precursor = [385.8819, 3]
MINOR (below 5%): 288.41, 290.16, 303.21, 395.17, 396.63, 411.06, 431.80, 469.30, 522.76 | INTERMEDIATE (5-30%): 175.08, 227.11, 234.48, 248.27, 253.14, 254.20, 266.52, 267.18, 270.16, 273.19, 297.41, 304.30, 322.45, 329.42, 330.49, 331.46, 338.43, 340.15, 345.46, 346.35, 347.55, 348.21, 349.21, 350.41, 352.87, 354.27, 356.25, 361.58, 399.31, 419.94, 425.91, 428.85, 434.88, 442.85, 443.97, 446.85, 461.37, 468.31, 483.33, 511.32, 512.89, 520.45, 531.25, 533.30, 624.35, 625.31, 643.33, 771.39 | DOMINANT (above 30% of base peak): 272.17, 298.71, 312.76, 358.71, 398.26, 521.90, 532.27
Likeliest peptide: IRQPEM(ox)IPR [99%]
Theoretical neutral mass: 1154.6230 Da; Precursor error: +0.7 ppm; Explained intensity: 53%; Cleavages seen: 8 of 8; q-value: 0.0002; From protein: MORC family CW-type zinc finger protein 3 (MORC3, Q14149); Protein positions: 476-484; Organism: Homo sapiens; Measured neutral mass: 1154.624 Da; Residues whose order the peaks leave open: none
What each peak is:
  175.08 y_1
  272.17 y_2
  532.27 y_4
  266.52 y_4^2
  521.90 y_8^2
  270.16 b_2
  398.26 b_3
  248.27 b_4^2
  624.35 b_5
  312.76 b_5^2
  771.39 b_6
  442.85 b_7^2
  643.33 y_5-18
  512.89 y_8-18^2
  253.14 b_2-17
  399.31 b_3 iso1
  533.30 y_4 iso1
  625.31 b_5 iso1

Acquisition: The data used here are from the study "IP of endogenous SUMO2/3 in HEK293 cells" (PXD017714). Material from Homo sapiens was analysed. Sample conditions: strain: HEK293 Flp-In T-REx; material: cells; genotype: tetracycline-inducible BirA*-glucocorticoid receptor (wild type GR); treatment: vehicle (ethanol); time: 2 h; temperature: heat shock 43 °C; extract: SUMO2/3 immunoprecipitation. Digestion enzyme: trypsin. Instrument: LTQ Orbitrap Elite, CID. Expect fragment mass errors of up to 0.5 m/z.